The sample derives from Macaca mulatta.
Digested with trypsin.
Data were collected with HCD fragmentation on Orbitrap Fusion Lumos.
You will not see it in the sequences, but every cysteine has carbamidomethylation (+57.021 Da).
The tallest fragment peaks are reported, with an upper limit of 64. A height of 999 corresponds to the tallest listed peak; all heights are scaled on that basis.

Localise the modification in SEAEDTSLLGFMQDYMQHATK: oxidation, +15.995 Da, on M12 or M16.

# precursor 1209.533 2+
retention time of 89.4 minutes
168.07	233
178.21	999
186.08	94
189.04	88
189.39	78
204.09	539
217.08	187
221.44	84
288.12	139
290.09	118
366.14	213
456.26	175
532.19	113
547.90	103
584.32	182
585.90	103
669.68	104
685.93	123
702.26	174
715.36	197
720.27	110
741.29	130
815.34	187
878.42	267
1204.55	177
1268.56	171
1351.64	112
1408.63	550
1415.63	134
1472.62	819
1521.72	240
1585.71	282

Site: M12. Peptide: SEAEDTSLLGFM[+15.9949]QDYMQHATK. A fit to y6 at 715.36 and y7 at 878.42 is obtained with M12 and not with M16.

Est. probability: 99%
Assignments: 217.08 [b2], 288.12 [b3], 456.26 [y4], 532.19 [b5], 584.32 [y5], 702.26 [b7-H2O], 715.36 [y6], 720.27 [b7], 815.34 [b8-H2O], 878.42 [y7], 1268.56 [y10], 1408.63 [y12-CH4SO], 1415.63 [y11], 1472.62 [y12], 1521.72 [y13-CH4SO], 1585.71 [y13]